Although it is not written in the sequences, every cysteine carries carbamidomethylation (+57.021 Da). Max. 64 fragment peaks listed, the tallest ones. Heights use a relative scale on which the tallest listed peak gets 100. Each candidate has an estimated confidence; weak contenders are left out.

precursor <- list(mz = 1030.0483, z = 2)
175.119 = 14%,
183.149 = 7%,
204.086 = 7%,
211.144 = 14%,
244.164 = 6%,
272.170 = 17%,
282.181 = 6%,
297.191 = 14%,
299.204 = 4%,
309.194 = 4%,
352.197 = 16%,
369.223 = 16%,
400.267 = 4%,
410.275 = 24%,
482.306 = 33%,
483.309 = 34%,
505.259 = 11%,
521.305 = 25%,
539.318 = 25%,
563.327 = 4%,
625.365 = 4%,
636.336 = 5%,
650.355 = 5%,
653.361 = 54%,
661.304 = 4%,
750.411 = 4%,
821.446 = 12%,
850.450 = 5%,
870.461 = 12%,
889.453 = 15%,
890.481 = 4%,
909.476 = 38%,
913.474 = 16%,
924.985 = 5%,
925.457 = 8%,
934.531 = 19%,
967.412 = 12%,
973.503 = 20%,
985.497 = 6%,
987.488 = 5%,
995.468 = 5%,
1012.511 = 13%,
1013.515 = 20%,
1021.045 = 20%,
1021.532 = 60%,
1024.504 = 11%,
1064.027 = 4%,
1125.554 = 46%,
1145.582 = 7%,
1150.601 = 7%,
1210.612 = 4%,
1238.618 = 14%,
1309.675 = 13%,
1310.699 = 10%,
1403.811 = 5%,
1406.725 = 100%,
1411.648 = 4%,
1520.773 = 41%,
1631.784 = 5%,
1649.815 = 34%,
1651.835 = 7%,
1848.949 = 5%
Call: LPAKENPAITDSTASYKPR (firm)
Modified residues: none; Formula: C90H147N25O30; Monoisotopic mass: 2058.0746 Da; Bonds covered: 16 of 18; Observed mass: 2058.082 Da; Residues the ladder does not order: S12-A14
Explained peaks:
mz,ion
175.12,y1+
183.15,a2+
211.14,b2+
272.17,y2+
282.18,b3+
297.19,internal PAK
400.27,y3+
410.28,b4+
521.31,b5-H2O+
539.32,b5+
563.33,y4+
625.37,a6+
636.34,b6-NH3+
650.36,y5+
653.36,b6+
750.41,b7+
821.45,b8+
889.45,y16++
909.48,y8+
924.99,y17++
934.53,b9+
973.50,y18++
1021.05,parent-H2O++
1021.53,parent-NH3++
1024.50,y9+
1125.55,y10+
1150.60,b11+
1238.62,y11+
1309.68,y12+
1406.73,y13+
1520.77,y14+
1631.78,y15-H2O+
1649.82,y15+
1848.95,y17+

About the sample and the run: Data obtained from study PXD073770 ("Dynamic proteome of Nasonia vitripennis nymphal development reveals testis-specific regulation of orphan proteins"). The sample analysed here came from Nasonia vitripennis. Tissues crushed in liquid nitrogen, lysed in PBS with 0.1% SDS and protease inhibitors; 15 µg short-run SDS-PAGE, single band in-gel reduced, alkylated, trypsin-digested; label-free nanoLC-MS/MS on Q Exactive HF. Digest: trypsin. Acquisition was done on Q Exactive HF.